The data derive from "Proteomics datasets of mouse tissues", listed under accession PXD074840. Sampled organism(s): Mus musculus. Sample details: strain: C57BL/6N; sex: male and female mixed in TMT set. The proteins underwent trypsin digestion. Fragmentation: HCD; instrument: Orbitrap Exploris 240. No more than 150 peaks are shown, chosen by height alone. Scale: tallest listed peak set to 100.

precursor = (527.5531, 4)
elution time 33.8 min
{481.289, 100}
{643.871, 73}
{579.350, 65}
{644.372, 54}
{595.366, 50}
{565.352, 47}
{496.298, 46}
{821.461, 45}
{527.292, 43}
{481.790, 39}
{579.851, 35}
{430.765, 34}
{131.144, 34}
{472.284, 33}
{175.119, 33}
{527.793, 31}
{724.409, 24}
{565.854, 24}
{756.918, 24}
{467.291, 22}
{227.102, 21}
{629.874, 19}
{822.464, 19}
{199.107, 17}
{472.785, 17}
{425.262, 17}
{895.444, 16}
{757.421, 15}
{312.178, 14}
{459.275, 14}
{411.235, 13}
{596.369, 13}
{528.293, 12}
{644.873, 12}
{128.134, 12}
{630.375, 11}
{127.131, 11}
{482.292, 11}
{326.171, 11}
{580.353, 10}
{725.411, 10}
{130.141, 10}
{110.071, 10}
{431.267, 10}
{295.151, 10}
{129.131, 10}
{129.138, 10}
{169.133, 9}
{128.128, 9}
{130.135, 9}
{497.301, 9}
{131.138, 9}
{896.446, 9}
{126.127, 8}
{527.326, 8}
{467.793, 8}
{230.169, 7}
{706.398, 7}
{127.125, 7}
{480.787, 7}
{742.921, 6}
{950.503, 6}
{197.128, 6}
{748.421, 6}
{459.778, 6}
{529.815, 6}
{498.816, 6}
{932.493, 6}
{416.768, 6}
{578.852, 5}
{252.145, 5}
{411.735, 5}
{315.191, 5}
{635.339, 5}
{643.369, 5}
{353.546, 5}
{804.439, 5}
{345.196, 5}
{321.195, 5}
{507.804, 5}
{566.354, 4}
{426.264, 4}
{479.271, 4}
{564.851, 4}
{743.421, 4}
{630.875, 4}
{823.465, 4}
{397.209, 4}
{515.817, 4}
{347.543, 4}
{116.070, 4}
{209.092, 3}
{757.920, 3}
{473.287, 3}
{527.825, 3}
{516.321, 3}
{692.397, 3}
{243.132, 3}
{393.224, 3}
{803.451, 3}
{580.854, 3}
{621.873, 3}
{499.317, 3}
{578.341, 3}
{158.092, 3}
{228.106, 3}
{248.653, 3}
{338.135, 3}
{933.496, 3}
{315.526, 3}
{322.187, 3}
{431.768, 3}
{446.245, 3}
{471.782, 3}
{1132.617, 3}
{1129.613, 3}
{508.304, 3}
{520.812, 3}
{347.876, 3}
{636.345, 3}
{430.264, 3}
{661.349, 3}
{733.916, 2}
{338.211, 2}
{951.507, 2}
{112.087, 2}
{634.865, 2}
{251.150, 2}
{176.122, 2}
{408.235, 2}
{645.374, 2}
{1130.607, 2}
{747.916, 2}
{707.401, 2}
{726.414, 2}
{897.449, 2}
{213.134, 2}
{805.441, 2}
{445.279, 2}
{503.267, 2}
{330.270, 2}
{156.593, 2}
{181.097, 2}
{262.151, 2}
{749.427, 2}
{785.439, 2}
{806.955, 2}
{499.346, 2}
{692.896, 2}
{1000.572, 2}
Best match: [TMT6plex]-DTGK[TMT6plex]TPVEPEVAIHR (0.99)
PTMs: a TMT 6/10/11-plex tag on the N-terminus and a TMT 6/10/11-plex tag on K4
Calculated mass: 2106.1839 Da
Precursor error: -0.3 ppm
Explained intensity: 73%
Cleavages seen: 14 of 14
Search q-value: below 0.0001
Protein match: Small ribosomal subunit protein uS10 (Rps20, P60867)
Order taken from the database: none
Ions assigned:
* 110.071 = immonium H
* 112.087 = immonium R-NH3
* 126.127 = reporter
* 127.125 = reporter
* 127.131 = reporter
* 128.128 = reporter
* 128.134 = reporter
* 129.131 = reporter
* 129.138 = reporter
* 130.135 = reporter
* 130.141 = reporter
* 131.138 = reporter
* 131.144 = reporter
* 156.593 = y2^2+
* 158.092 = y1-NH3
* 169.133 = int. PV-CO
* 175.119 = y1
* 176.122 = y1 M+1
* 181.097 = int. TP-H2O
* 197.128 = int. PV
* 199.107 = int. TP
* 209.092 = int. EP-H2O
* 213.134 = y3^2+
* 227.102 = int. EP
* 228.106 = int. EP M+1
* 230.169 = tag ion
* 248.653 = y4^2+
* 251.150 = int. IH
* 295.151 = y2-NH3
* 312.178 = y2
* 322.187 = int. AIH
* 326.171 = int. PVE
* 345.196 = b1
* 397.209 = int. PEVA
* 408.235 = y3-NH3
* 411.235 = y7^2+
* 411.735 = y7^2+ M+1
* 425.262 = y3
* 426.264 = y3 M+1
* 430.765 = b4^2+
* 431.267 = b4^2+ M+1
* 431.768 = b4^2+ M+2
* 446.245 = b2
* 472.284 = b5-H2O^2+
* 472.785 = b5-H2O^2+ M+1
* 473.287 = b5-H2O^2+ M+2
* 479.271 = y4-NH3
* 481.289 = b5^2+
* 481.790 = b5^2+ M+1
* 482.292 = b5^2+ M+2
* 496.298 = y4
* 497.301 = y4 M+1
* 503.267 = b3
* 520.812 = b6-H2O^2+
* 529.815 = b6^2+
* 578.341 = y5-NH3
* 579.350 = b7^2+
* 579.851 = b7^2+ M+1
* 580.353 = b7^2+ M+2
* 580.854 = b7^2+ M+3
* 595.366 = y5
* 596.369 = y5 M+1
* 634.865 = b8-H2O^2+
* 643.871 = b8^2+
* 644.372 = b8^2+ M+1
* 644.873 = b8^2+ M+2
* 645.374 = b8^2+ M+3
* 692.397 = b9^2+
* 692.896 = b9^2+ M+1
* 706.398 = y6-H2O
* 707.401 = y6-H2O M+1
* 724.409 = y6
* 725.411 = y6 M+1
* 726.414 = y6 M+2
* 747.916 = b10-H2O^2+
* 756.918 = b10^2+
* 757.421 = b10^2+ M+1
* 757.920 = b10^2+ M+2
* 803.451 = y7-H2O
* 804.439 = y7-NH3
* 805.441 = y7-NH3 M+1
* 821.461 = y7
* 822.464 = y7 M+1
* 823.465 = y7 M+2
* 932.493 = y8-H2O
* 933.496 = y8-H2O M+1
* 950.503 = y8
* 951.507 = y8 M+1